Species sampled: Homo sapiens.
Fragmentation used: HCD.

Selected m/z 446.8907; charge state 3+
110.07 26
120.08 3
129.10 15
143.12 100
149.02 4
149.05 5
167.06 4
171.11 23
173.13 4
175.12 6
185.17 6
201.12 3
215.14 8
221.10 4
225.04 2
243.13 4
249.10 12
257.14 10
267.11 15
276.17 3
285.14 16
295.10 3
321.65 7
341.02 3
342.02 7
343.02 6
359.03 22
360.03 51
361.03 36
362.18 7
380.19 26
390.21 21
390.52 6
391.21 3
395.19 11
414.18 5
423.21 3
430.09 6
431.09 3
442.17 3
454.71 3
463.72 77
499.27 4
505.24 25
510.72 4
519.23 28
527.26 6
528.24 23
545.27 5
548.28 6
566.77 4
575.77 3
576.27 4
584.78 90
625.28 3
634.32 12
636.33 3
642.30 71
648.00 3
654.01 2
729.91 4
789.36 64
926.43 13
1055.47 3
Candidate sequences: {"AVLEHFHDNTR": "confident, 99%"}
PTMs: none
Chemical formula: C58H87N19O18
Calculated mass: 1337.6476 Da
Explained intensity: 76%
Source protein: Integrin alpha-9 (ITGA9, Q13797)
Species: Homo sapiens
Order not shown by the fragments: none
Fragment annotation: [(110.07, "immonium H"), (120.08, "immonium F"), (143.12, "a2"), (171.11, "b2"), (175.12, "y1"), (215.14, "LE-CO internal"), (243.13, "LE internal"), (249.10, "EH-H2O internal"), (257.14, "HF-CO internal"), (267.11, "EH internal"), (276.17, "y2"), (285.14, "HF internal"), (321.65, "y5++"), (362.18, "LEH-H2O internal"), (380.19, "LEH internal"), (390.21, "y3"), (395.19, "y6++"), (414.18, "EHF internal"), (423.21, "y10+++"), (454.71, "y7-H2O++"), (463.72, "y7++"), (505.24, "y4"), (519.23, "y8-H2O++"), (527.26, "LEHF internal"), (528.24, "y8++"), (575.77, "y9-H2O++"), (576.27, "y9-NH3++"), (584.78, "y9++"), (634.32, "y10++"), (642.30, "y5"), (789.36, "y6"), (926.43, "y7"), (1055.47, "y8")]